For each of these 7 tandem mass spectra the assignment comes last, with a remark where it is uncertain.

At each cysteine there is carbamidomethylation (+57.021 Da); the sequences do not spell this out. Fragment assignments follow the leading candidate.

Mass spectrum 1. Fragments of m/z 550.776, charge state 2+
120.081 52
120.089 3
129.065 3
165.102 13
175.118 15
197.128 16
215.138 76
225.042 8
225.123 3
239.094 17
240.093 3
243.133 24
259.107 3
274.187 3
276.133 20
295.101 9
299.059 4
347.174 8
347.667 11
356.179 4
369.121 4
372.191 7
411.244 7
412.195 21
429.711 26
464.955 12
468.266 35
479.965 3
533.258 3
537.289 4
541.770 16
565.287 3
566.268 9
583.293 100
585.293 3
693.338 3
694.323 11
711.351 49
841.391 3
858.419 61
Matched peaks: 175.118: y1, 274.187: y2, 411.244: y3, 468.266: y4, 583.293: y5, 711.351: y6, 356.179: y6^2+, 858.419: y7, 429.711: y7^2+, 243.133: b2, 566.268: y5-NH3, 694.323: y6-NH3, 347.667: y6-NH3^2+, 841.391: y7-NH3, 225.123: b2-H2O, 372.191: b3-H2O, 215.138: a2, 541.770: precursor-H2O^2+, 276.133: internal FQ, 120.081: Imm-F
Likeliest peptide: EIFQN[+0.9840]GHVR
ID confidence: 99%
Other candidates: n/a

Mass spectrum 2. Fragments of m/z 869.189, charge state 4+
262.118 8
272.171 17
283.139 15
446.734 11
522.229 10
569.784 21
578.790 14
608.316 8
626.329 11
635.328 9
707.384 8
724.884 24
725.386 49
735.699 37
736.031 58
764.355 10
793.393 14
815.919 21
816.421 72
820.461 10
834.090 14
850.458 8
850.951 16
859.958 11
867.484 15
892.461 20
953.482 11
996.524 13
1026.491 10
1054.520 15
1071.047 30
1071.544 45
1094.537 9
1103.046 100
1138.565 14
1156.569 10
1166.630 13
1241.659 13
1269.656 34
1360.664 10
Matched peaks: 820.461: y7, 1054.520: y18^2+, 1103.046: y19^2+, 735.699: y19^3+, 283.139: b3, 793.393: b7, 892.461: b8, 446.734: b8^2+, 1156.569: b10, 578.790: b10^2+, 1269.656: b11, 635.328: b11^2+, 1071.047: y19-CH4SO^2+, 1094.537: y19-NH3^2+, 1138.565: b10-H2O, 569.784: b10-H2O^2+, 626.329: b11-H2O^2+, 1241.659: a11, 608.316: internal PREPQ, 707.384: internal PREPQV, 736.031: y19^3+ 13C, 1071.544: y19-CH4SO^2+ 13C
Likeliest peptide: GQPREPQVYTLPPSQEEM[+15.9949]TKNQVSLTCLVK
ID confidence: 60%
Other candidates: n/a

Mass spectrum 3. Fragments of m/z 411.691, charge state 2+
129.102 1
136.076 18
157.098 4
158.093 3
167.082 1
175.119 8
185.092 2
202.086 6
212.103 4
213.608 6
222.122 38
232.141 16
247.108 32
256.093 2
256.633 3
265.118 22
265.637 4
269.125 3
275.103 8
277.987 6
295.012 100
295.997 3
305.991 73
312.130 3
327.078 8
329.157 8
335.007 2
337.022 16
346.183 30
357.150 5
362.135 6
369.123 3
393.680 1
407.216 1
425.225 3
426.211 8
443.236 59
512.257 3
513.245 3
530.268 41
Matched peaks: 175.119: y1, 232.141: y2, 346.183: y3, 443.236: y4, 222.122: y4^2+, 530.268: y5, 265.637: y5^2+, 158.093: y1-NH3, 329.157: y3-NH3, 425.225: y4-H2O, 426.211: y4-NH3, 213.608: y4-NH3^2+, 512.257: y5-H2O, 513.245: y5-NH3, 256.633: y5-H2O^2+, 275.103: b2-H2O, 362.135: b3-H2O, 265.118: a2, 157.098: internal SP-CO, 167.082: internal SP-H2O, 185.092: internal SP, 212.103: internal PN, 269.125: internal PNG, 136.076: Imm-Y
Likeliest peptide: EYSPNGR
ID confidence: 99%
Other candidates: n/a

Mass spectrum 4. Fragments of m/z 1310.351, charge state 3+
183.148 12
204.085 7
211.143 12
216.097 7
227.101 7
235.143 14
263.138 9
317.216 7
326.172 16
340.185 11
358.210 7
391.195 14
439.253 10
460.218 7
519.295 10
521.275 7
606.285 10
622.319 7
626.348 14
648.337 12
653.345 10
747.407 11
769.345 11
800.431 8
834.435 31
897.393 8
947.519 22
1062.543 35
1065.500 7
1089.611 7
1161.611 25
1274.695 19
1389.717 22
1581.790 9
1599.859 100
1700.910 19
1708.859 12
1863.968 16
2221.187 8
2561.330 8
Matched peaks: 317.216: y3, 519.295: y5, 648.337: y6, 747.407: y7, 834.435: y8, 947.519: y9, 1062.543: y10, 1161.611: y11, 1274.695: y12, 1389.717: y13, 1599.859: y15, 800.431: y15^2+, 1700.910: y16, 1863.968: y17, 2221.187: y20, 263.138: b2, 391.195: b3, 606.285: b5, 769.345: b6, 1708.859: b16, 460.218: b4-H2O, 1065.500: b10-H2O, 235.143: a2, 183.148: internal LP-CO, 211.143: internal LP, 216.097: internal QS, 227.101: internal PE, 340.185: internal PEL, 358.210: internal PLF, 439.253: internal PIDL, 521.275: internal PLFY, 622.319: internal PLFYT, 653.345: internal PIDLVD
Likeliest peptide: YVQSQYGASVSAKPELPLFYTPIDLVDISVEMAGLK
ID confidence: 99%
Other candidates: n/a

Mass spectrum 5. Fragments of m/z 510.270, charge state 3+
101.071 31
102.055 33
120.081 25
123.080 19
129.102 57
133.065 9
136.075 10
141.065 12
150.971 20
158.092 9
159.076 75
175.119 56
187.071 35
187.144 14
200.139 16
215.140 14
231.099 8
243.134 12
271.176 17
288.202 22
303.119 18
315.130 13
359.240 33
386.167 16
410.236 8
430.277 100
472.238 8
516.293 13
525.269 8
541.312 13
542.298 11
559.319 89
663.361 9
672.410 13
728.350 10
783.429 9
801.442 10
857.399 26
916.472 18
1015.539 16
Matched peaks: 175.119: y1, 288.202: y2, 359.240: y3, 430.277: y4, 559.319: y5, 801.442: y7, 916.472: y8, 1015.539: y9, 187.071: b2, 315.130: b3, 386.167: b4, 728.350: b7, 857.399: b8, 158.092: y1-NH3, 271.176: y2-NH3, 541.312: y5-H2O, 542.298: y5-NH3, 783.429: y7-H2O, 663.361: y12-NH3^2+, 159.076: a2, 200.139: internal AK, 215.140: internal EL-CO, 243.134: internal EL, 472.238: internal KVDE, 101.071: Imm-Q, 102.055: Imm-E
Likeliest peptide: DAQAKVDELEAALR
ID confidence: 99%
Other candidates: n/a

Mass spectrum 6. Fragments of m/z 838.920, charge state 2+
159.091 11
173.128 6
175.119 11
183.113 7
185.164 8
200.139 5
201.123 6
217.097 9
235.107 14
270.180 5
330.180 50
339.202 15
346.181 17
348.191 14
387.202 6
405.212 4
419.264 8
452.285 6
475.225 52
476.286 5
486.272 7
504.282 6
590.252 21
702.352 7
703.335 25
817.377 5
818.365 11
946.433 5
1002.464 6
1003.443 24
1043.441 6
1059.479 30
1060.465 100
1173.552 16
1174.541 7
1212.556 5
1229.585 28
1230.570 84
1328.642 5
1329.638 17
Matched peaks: 175.119: y1, 346.181: y3, 475.225: y4, 590.252: y5, 703.335: y6, 818.365: y7, 1003.443: y9, 1060.465: y10, 1173.552: y11, 1230.570: y12, 1329.638: y13, 235.107: b2, 348.191: b3, 504.282: b5, 1043.441: y10-NH3, 1212.556: y12-H2O, 217.097: b2-H2O, 330.180: b3-H2O, 486.272: b5-H2O, 476.286: a5, 173.128: internal SL-CO, 183.113: internal SL-H2O, 201.123: internal SL, 270.180: internal LVG
Likeliest peptide: FSLVGIGGQDLN[+0.9840]EGNR
ID confidence: 99%
Other candidates: n/a

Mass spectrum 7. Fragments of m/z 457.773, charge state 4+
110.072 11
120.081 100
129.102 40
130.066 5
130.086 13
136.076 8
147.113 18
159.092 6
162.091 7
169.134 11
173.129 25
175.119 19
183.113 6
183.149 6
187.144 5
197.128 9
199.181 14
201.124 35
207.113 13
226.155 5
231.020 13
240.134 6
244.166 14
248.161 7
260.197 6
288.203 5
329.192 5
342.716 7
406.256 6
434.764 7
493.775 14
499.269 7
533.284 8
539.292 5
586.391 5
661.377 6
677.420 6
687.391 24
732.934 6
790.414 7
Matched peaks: 147.113: y1, 248.161: y2, 586.391: y5, 406.256: y7^2+, 434.764: y8^2+, 129.102: y1-H2O, 130.086: y1-NH3, 207.113: a2, 120.081: Imm-F
Likeliest peptide: FSLQSKGVLGPQKPLTK
ID confidence: 90%
Other candidates: n/a

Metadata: Taxon: Homo sapiens. enzyme=trypsin. Which fragmentation method? HCD.